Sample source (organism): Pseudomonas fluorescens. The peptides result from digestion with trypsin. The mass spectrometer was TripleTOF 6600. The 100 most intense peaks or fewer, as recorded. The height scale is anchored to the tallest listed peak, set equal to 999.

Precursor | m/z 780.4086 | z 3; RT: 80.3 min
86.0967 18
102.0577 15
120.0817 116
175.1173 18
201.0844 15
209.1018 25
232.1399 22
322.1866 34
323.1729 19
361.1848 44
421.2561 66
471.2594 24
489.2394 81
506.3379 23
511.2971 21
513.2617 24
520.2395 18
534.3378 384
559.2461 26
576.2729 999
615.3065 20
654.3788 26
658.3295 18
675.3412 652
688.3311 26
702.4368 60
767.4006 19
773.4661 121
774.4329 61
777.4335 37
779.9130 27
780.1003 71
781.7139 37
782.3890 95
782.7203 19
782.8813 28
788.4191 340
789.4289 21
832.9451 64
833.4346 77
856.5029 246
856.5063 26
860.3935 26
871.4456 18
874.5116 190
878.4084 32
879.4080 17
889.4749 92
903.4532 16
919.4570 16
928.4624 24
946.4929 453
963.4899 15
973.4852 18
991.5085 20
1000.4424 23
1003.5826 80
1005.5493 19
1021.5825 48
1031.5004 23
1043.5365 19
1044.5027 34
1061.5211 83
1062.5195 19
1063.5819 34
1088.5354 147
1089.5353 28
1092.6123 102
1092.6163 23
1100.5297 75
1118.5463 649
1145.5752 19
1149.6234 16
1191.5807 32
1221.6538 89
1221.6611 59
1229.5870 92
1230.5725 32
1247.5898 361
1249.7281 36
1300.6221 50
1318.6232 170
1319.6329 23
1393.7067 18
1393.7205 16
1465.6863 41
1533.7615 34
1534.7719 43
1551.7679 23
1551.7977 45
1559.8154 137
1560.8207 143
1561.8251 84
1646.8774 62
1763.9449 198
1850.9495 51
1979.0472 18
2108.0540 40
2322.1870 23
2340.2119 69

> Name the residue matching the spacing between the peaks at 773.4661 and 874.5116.
Gap of 101.0455 observed, consistent with residue mass 101.0477 for threonine (T).

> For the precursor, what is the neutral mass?
First m/z − 1.00728, then × 3: 2338.204 Da.

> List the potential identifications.
1. AHLVLPAATFAEGDGTLVSQEGR [99%]

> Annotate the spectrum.
L/I immonium = 86.10 | F immonium = 120.08 | y1 = 175.12 | b2 = 209.10 | y2 = 232.14 | b3 = 322.19 | y3 = 361.18 | b4 = 421.26 | y4 = 489.24 | b10++ = 511.30 | b5 = 534.34 | y5-NH3 = 559.25 | y5 = 576.27 | y6 = 675.34 | b7 = 702.44 | b16-H2O++ = 767.40 | b8 = 773.47 | y7 = 788.42 | y7 isotope = 789.43 | b17++ = 832.95 | b9-H2O = 856.50 | b9 = 874.51 | y8 = 889.47 | y9 = 946.49 | b10-H2O = 1003.58 | b10 = 1021.58 | y10-NH3 = 1044.50 | y10 = 1061.52 | y10 isotope = 1062.52 | b11 = 1092.62 | y11-H2O = 1100.53 | y11 = 1118.55 | b12 = 1221.66 | y12-H2O = 1229.59 | y12-NH3 = 1230.57 | y12 = 1247.59 | y13-H2O = 1300.62 | y13 = 1318.62 | y13 isotope = 1319.63 | b14 = 1393.71 | y14 = 1465.69 | b16-H2O = 1533.76 | b16-H2O isotope = 1534.77 | b16 = 1551.77 | b17-H2O = 1646.88 | b18 = 1763.94 | b19 = 1850.95 | b20 = 1979.05 | b21 = 2108.05

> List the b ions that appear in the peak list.
b2, b3, b4, b5, b7, b8, b9, b10, b11, b12, b14, b16, b17, b18, b19, b20 and b21.

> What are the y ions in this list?
y1, y2, y3, y4, y5, y6, y7, y8, y9, y10, y11, y12, y13 and y14.

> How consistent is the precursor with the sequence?
Using the theoretical m/z of 780.4045, one obtains an error of +5.2 ppm.